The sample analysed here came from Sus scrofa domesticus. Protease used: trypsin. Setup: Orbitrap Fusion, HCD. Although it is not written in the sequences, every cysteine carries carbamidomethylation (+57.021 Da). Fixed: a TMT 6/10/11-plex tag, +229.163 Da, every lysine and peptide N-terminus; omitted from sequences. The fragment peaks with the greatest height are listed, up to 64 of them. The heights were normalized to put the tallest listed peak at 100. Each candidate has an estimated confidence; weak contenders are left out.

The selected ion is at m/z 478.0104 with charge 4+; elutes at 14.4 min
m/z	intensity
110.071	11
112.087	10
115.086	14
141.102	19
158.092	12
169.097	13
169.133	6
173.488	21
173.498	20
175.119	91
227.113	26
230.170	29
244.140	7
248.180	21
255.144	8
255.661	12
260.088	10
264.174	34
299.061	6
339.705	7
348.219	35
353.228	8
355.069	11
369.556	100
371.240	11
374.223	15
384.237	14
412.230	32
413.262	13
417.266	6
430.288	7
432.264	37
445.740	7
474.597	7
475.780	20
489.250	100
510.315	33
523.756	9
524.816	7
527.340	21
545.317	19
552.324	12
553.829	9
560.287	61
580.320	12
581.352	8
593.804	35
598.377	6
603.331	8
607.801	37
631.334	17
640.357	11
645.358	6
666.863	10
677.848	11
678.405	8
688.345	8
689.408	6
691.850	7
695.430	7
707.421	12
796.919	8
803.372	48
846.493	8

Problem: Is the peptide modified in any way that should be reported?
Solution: No, none to report.

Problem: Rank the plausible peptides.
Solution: SGDAAGDSRPAPAPVRR
Certainty: firm, 99%

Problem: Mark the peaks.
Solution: 175.119 -> y1, 430.288 -> y3, 527.340 -> y4, 264.174 -> y4^2, 598.377 -> y5, 695.430 -> y6, 348.219 -> y6^2, 432.264 -> y8^2, 510.315 -> y9^2, 553.829 -> y10^2, 369.556 -> y10^3, 796.919 -> y16^2, 374.223 -> b2, 489.250 -> b3, 560.287 -> b4, 688.345 -> b6, 803.372 -> b7, 523.756 -> b9^2, 607.801 -> b11^2, 691.850 -> b13^2, 158.092 -> y1-NH3, 413.262 -> y3-NH3, 255.661 -> y4-NH3^2, 581.352 -> y5-NH3, 678.405 -> y6-NH3, 339.705 -> y6-NH3^2, 846.493 -> y8-NH3, 545.317 -> y10-NH3^2, 666.863 -> y13-NH3^2, 141.102 -> int PA-CO, 169.097 -> int PA, 244.140 -> int SR, 260.088 -> int GDS, 353.228 -> int PVR, 412.230 -> int SRPA, 112.087 -> immonium R-NH3, 230.170 -> whole tag